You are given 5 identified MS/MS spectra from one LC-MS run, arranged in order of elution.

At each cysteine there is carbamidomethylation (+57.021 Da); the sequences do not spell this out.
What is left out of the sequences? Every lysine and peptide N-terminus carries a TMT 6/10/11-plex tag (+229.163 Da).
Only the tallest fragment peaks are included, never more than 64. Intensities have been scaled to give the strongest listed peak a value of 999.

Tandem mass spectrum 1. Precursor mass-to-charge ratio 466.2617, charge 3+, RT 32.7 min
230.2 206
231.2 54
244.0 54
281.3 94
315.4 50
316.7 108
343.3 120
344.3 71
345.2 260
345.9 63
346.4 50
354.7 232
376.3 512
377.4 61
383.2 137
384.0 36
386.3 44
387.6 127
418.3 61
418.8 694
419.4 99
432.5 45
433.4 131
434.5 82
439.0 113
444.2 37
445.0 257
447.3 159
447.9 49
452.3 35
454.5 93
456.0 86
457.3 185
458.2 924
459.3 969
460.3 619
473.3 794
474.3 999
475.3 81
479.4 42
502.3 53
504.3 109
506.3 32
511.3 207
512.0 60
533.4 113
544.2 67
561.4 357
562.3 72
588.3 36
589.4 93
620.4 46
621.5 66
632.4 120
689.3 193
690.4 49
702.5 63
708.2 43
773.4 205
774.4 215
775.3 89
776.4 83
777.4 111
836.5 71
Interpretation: GVM[Oxidation]VGM[Oxidation]GQK
Assignment confidence: secure, 99%
Could also be: -
Formula: C53[13C]8H107N13[15N]2O17S2; Monoisotopic mass: 1395.7620 Da; Error: +0.9 ppm
Assignments: b6^2 at 418.8, y1 at 376.3, y3 at 561.4, b5^2 at 345.2, y4^2 at 354.7, b8^2 at 511.3, b5 at 689.3, b7^2 at 447.3, y5^2 at 383.2, b4 at 632.4, b3 at 533.4, y2 at 504.3, b4^2 at 316.7, y3^2 at 281.3, y3 isotope at 562.3, b6 at 836.5, y1 isotope at 377.4, b8-18^2 at 502.3, b5 isotope at 690.4, b2 at 386.3, y7^2 at 506.3

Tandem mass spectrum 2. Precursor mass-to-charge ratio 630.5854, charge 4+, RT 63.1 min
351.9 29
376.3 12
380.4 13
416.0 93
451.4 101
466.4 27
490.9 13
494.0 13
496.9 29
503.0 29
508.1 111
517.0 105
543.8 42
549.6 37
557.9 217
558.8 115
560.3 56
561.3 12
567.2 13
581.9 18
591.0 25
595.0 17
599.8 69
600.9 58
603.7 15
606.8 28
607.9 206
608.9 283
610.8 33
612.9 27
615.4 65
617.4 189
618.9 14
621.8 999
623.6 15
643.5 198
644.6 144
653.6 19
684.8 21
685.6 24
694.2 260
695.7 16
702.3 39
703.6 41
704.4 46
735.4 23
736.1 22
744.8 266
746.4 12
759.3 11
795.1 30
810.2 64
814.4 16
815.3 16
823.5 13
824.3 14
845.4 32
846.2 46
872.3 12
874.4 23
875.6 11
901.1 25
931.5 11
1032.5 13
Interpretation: TNDAAGDGTTTATVLAHAM[Oxidation]VK
Assignment confidence: secure, 98%
Could also be: -
Formula: C100[13C]8H181N27[15N]2O37S; Monoisotopic mass: 2518.3103 Da; Error: +0.9 ppm
Assignments: b11-18^2 at 608.9, y12^2 or b14-18^2 at 744.8, y11^2 at 694.2, y9^2 at 607.9, y10^2 at 643.5, y7^2 at 508.1, b9^2 at 517.0, y6^2 at 451.4, y5^2 at 416.0, b3 at 560.3, b5 at 702.3, b16^2 at 845.4, y13^2 at 795.1, b7 at 874.4, b3 isotope at 561.3

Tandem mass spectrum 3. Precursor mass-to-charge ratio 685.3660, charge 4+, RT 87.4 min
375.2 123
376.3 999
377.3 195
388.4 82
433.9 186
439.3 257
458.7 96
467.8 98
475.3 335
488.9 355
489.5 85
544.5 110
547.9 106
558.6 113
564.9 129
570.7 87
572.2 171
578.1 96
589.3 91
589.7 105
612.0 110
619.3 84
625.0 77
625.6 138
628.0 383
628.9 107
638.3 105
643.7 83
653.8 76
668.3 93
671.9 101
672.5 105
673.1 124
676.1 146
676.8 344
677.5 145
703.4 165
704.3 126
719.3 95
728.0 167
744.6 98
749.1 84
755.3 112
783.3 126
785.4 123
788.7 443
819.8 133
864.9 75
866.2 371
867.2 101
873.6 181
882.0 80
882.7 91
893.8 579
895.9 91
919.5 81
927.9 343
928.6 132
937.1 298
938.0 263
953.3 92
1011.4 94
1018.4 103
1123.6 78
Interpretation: GAHGIIVVYDVTDSESYNNVK
Assignment confidence: secure, 99%
Could also be: -
Formula: C116[13C]8H194N28[15N]2O39; Monoisotopic mass: 2737.4329 Da; Error: +0.7 ppm
Assignments: y1 at 376.3, b15^2 at 893.8, b10^2 at 628.0, y5 at 866.2, b8^2 at 488.9, b16-18^2 at 927.9, y2 at 475.3, b16^2 at 937.1, b7^2 at 439.3, y1 isotope at 377.3, y5^2 at 433.9, b12^2 at 728.0, y4 at 703.4, b11^2 at 677.5, b13^2 at 785.4, y5 isotope at 867.2, y3 at 589.3, y13^2 at 882.0, b19-18^2 at 1123.6

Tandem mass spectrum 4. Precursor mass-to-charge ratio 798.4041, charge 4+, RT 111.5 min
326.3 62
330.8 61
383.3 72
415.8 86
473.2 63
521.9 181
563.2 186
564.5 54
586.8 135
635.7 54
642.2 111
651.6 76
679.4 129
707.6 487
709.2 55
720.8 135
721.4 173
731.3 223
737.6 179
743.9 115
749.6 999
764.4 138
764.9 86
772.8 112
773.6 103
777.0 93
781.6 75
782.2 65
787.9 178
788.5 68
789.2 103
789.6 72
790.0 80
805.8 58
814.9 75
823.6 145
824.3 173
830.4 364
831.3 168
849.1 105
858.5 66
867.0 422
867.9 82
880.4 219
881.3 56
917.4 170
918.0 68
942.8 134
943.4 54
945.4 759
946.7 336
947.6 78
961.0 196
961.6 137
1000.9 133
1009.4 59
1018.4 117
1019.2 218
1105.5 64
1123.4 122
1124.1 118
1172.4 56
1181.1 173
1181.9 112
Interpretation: GIYPAVDPLDSTSTMLQPSIVGDEHYR
Assignment confidence: probable, 90%
Could also be: -
Formula: C138[13C]4H221N34[15N]O46S; Monoisotopic mass: 3189.5855 Da; Error: +0.6 ppm
Assignments: y20^3 at 749.6, b7 at 945.4, y12^2 at 707.6, y15^2 at 867.0, b6 at 830.4, b5 at 731.3, b15-18^2 at 880.4, y17^2 at 961.0, b3 at 563.2, y21^3 at 787.9, b14^2 at 824.3, y21^2 at 1181.1, y16^2 or a7 at 917.4, b6 isotope at 831.3, y14^2 at 823.6, y10^2 at 586.8, b17-18^2 at 1000.9, y18^3 or b11^2 at 679.4, y20^2 at 1123.4, y18^2 at 1018.4, y13^2 at 772.8, b4-18 at 642.2, y18-18^2 at 1009.4, y10 at 1172.4

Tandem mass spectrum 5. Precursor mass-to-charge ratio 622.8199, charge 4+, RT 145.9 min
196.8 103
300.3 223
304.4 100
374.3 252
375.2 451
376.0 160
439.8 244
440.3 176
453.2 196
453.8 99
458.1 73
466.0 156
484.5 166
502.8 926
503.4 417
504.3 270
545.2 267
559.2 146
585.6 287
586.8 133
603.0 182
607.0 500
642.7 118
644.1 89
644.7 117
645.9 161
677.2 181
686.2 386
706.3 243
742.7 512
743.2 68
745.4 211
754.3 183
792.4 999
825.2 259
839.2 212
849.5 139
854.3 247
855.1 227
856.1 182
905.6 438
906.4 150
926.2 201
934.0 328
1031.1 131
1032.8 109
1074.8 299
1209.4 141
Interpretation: DLYGNIVLSGGTTM[Oxidation]FEGIAER
Assignment confidence: secure, 99%
Could also be: -
Formula: C106[13C]4H175N26[15N]O36S; Monoisotopic mass: 2487.2518 Da; Error: -0.5 ppm
Assignments: b5 or y15^2 at 792.4, b7^2 at 502.8, y14^2 at 742.7, y3 at 375.2, b6 at 905.6, y13^2 at 686.2, y10^2 at 585.6, y5 at 545.2, b2-18 at 440.3, y3 isotope at 376.0, y12^2 at 642.7, b2 at 458.1

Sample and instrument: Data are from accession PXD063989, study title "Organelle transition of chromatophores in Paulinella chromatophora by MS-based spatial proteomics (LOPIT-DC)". The sample derives from Paulinella chromatophora. Spatial proteomics (LOPIT-DC) of the amoeba Paulinella chromatophora to map protein localisation, including the recently acquired photosynthetic chromatophore organelle. Four independent cultures were lysed and fractionated by differential ultracentrifugation into 10 fractions plus whole cell lysate, which were TMT-labelled and pooled per replicate. Experimental condition: material: cells; channels: 10 differential centrifugation fractions plus whole cell lysate. Protease for the digest: trypsin. The spectra come from Orbitrap Fusion Lumos, and fragmentation was by CID. MS2 resolution: low (0.5 m/z tolerance).